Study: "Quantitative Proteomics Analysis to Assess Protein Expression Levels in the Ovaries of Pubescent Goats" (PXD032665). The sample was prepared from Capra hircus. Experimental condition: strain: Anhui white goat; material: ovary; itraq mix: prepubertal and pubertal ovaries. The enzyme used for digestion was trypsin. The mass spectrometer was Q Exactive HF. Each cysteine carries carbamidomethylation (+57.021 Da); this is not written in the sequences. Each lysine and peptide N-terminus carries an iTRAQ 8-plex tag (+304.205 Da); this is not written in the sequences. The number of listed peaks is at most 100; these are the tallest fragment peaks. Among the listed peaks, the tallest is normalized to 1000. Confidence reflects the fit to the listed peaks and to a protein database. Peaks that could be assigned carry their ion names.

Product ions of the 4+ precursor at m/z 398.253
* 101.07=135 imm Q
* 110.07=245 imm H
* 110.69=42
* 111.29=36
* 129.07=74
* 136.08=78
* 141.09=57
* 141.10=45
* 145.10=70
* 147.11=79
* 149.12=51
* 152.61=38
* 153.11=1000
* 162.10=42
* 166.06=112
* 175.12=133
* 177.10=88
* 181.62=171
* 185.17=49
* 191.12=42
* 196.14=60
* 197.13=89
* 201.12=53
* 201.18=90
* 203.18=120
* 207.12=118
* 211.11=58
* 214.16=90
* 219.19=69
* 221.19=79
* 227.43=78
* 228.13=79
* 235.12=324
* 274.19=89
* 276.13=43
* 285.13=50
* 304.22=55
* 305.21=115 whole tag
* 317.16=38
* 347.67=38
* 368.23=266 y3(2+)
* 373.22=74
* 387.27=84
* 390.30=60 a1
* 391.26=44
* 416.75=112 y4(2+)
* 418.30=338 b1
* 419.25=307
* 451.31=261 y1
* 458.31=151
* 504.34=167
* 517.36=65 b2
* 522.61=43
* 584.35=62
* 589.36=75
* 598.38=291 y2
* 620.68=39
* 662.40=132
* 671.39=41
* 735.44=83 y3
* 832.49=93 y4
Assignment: LVQIPHFK
Posterior probability: 99%
Also possible: none in contention
Molecular formula: C62[13C]14H124N18[15N]2O16
Matched intensity: 29%
Bonds covered: 6 of 7
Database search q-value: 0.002
Measured neutral mass: 1588.983 Da
Order not shown by the fragments: Q3-I4